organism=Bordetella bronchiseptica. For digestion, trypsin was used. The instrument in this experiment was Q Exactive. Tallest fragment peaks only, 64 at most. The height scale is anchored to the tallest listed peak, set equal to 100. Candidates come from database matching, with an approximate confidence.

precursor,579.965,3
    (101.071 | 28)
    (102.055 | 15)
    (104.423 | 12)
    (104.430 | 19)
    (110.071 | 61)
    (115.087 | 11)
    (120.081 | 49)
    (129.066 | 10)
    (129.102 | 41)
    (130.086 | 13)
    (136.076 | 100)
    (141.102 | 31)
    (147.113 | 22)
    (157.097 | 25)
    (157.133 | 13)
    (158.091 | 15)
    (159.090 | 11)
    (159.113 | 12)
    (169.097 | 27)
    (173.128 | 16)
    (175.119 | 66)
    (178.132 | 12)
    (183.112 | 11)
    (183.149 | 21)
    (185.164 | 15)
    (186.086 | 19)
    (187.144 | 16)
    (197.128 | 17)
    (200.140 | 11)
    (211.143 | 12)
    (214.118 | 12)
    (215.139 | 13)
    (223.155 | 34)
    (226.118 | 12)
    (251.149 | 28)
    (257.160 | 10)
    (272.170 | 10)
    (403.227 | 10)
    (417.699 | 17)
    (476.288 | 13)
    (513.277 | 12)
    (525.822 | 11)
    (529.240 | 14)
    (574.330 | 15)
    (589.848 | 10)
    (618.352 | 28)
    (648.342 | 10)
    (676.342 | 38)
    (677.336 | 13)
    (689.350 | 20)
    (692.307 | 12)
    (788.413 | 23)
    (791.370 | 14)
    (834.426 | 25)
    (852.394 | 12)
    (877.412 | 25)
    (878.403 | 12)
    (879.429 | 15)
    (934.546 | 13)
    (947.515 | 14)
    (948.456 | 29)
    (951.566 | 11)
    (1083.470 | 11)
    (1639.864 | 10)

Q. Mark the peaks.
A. 102.055 = immonium E; 110.071 = immonium H; 136.076 = immonium Y; 158.091 = y1-NH3; 175.119 = y1; 223.155 = a2; 251.149 = b2; 257.160 = y4-H2O++; 403.227 = y3; 529.240 = b4; 618.352 = y5; 692.307 = b5; 791.370 = b6; 834.426 = y7; 947.515 = y8

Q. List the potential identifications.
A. HIYDYVLTDSKVER
Certainty: confident
Competing matches: none found